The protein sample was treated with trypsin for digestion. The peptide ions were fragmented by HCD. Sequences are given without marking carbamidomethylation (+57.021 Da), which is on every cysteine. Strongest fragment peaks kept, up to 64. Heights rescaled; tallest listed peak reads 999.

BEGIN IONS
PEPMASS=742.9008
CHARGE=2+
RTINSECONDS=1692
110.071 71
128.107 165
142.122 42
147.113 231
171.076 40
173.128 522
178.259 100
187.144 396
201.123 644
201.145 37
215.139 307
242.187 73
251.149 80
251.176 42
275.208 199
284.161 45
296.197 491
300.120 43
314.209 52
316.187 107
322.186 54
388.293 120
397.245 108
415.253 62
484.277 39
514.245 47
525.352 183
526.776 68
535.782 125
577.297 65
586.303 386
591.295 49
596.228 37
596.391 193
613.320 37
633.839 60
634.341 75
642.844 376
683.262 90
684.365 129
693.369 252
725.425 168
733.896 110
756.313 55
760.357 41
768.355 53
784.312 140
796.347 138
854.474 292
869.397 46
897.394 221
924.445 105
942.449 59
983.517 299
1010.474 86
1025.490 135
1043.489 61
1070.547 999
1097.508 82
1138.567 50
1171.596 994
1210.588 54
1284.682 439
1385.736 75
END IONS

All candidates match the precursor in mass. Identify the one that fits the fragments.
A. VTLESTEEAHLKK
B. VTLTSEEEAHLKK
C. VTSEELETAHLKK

B, i.e. VTLTSEEEAHLKK.

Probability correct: 99%
Peak labels: immonium H = 110.071, y1 = 147.113, a2 = 173.128, int(TL-CO) = 187.144, b2 = 201.123, int(TL) = 215.139, int(LK) = 242.187, int(HL) = 251.149, y2 = 275.208, b3-H2O = 296.197, b3 = 314.209, int(TLT) = 316.187, int(AHL) = 322.186, y3 = 388.293, b4-H2O = 397.245, b4 = 415.253, b5-H2O = 484.277, y4 = 525.352, y9-H2O^2 = 526.776, y9^2 = 535.782, y10-H2O^2 = 577.297, y10^2 = 586.303, y5 = 596.391, b6-H2O = 613.320, y11-H2O^2 = 633.839, y11-H2O^2 isotope = 634.341, y11^2 = 642.844, y12-H2O^2 = 684.365, y12^2 = 693.369, y6 = 725.425, parent-H2O^2 = 733.896, y7 = 854.474, b9-H2O = 942.449, y8 = 983.517, y9 = 1070.547, b10 = 1097.508, y10 = 1171.596, b11 = 1210.588, y11 = 1284.682, y12 = 1385.736